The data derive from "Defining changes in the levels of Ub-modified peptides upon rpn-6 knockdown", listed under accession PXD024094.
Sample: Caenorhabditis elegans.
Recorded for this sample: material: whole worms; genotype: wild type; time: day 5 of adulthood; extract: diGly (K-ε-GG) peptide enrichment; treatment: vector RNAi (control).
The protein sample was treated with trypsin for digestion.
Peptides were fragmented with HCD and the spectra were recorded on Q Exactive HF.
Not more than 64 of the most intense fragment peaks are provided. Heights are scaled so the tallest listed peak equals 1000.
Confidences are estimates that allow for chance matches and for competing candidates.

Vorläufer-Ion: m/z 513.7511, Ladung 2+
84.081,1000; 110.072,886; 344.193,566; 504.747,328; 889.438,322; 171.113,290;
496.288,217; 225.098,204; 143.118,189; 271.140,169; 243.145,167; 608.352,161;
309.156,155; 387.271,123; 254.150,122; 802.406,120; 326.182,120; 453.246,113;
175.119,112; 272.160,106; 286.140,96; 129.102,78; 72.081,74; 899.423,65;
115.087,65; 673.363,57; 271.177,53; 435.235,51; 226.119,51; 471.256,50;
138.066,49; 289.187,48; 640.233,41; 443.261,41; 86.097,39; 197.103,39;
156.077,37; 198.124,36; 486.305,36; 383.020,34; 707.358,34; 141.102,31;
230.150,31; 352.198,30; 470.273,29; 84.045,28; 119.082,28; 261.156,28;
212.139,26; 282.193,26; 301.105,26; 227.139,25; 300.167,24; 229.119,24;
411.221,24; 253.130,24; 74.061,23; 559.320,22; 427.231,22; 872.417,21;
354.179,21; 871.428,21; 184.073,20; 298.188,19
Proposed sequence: HSENGDLVR (99%)
Theoretical neutral mass: 1025.4890 Da
Precursor mass error: -1.3 ppm
Matched intensity: 36%
Bond coverage: 6 of 8
Protein's organism: Caenorhabditis elegans
Order not fixed by the main ion series: G5-D6, L7-V8
Fragment ions:
mz,ion
72.081,immonium V
84.045,immonium E-H2O
86.097,immonium L/I
110.072,immonium H
175.119,y1
197.103,a2
225.098,b2
286.140,int. GDL
387.271,y3
504.747,p-H2O^2
559.320,y5
640.233,b6
673.363,y6
802.406,y7
871.428,y8-H2O
872.417,y8-NH3
889.438,y8